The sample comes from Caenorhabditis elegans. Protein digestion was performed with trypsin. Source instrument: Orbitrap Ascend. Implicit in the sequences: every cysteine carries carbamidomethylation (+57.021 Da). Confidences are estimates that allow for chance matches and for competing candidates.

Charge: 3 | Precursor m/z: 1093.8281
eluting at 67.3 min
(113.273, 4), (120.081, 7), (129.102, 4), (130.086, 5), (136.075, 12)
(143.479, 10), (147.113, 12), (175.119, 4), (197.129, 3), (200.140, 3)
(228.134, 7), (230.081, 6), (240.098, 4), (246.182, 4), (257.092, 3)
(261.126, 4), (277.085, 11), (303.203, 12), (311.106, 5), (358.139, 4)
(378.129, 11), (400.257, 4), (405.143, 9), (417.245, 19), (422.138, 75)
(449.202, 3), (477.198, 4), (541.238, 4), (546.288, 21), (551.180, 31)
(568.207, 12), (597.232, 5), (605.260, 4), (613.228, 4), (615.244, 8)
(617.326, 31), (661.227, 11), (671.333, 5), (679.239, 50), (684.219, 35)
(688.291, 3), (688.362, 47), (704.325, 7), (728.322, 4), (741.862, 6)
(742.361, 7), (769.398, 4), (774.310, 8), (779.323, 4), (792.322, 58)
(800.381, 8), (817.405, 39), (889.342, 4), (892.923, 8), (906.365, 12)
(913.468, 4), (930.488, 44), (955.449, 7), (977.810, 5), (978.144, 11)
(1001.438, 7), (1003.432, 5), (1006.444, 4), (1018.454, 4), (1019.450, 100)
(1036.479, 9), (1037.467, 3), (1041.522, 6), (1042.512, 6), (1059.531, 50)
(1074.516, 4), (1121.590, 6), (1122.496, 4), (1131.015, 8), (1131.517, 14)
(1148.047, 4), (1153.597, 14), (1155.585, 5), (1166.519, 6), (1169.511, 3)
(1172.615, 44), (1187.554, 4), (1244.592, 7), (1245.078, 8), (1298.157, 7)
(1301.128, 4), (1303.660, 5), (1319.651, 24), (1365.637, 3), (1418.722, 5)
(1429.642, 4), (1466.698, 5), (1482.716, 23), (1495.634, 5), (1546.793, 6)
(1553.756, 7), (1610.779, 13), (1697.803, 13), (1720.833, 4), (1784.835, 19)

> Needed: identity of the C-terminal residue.
The residue is lysine (K).

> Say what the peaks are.
147.113 -> y1 +K, 246.182 -> y2 +V, 303.203 -> y3 +G, 417.245 -> y4 +N, 546.288 -> y5 +E, 617.326 -> y6 +A, 688.362 -> y7 +A, 817.405 -> y8 +E, 930.488 -> y9 +L, 1059.531 -> y10 +E, 1172.615 -> y11 +L, 1319.651 -> y12 +M[Oxidation], 1482.716 -> y13 +Y, 741.862 -> y13 2+, 1553.756 -> y14 +A, 1610.779 -> y15 +G, 1697.803 -> y16 +S, 1784.835 -> y17 +S, 892.923 -> y17 2+, 1131.015 -> y21 2+, 1187.554 -> y22 2+ +I, 1301.128 -> y24 2+ +LN, 422.138 -> b3 +[Gln->pyro-Glu]-QYM[Oxidation], 551.180 -> b4 +E, 679.239 -> b5 +Q, 792.322 -> b6 +L, 906.365 -> b7 +N, 1019.450 -> b8 +I, 1166.519 -> b9 +F, 1495.634 -> b12 +DDV, 129.102 -> y1-H2O, 130.086 -> y1-NH3, 671.333 -> y7-NH3, 800.381 -> y8-NH3, 913.468 -> y9-NH3, 1041.522 -> y10-H2O, 1042.512 -> y10-NH3, 1155.585 -> y11-NH3, 1418.722 -> y13-CH4SO, 1720.833 -> y17-CH4SO, 1122.496 -> y21-NH3 2+, 257.092 -> b2-H2O, 358.139 -> b3-CH4SO, 615.244 -> b5-CH4SO, 661.227 -> b5-H2O, 728.322 -> b6-CH4SO, 774.310 -> b6-H2O, 889.342 -> b7-NH3, 955.449 -> b8-CH4SO, 1001.438 -> b8-H2O, 200.140 -> int LN-CO, 228.134 -> int LN, 261.126 -> int M[Oxidation]L, 277.085 -> int M[Oxidation]E, 311.106 -> int YM[Oxidation], 378.129 -> int FDD, 405.143 -> int M[Oxidation]EQ, 477.198 -> int FDDV, 568.207 -> int YM[Oxidation]EQ, 120.081 -> imm F, 136.075 -> imm Y, 742.361 -> y13 2+ isotope, 1131.517 -> y21 2+ isotope

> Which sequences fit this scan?
[Gln->pyro-Glu]-QYM[Oxidation]EQLNIFDDVSSGAYM[Oxidation]LELEAAENGVK (high, 99%)

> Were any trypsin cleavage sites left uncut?
Missed sites: 0.

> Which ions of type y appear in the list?
y1, y2, y3, y4, y5, y6, y7, y8, y9, y10, y11, y12, y13, y14, y15, y16, y17, y21, y22 and y24.

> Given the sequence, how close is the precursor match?
The computed m/z is 1093.8285; the error is therefore -0.3 ppm.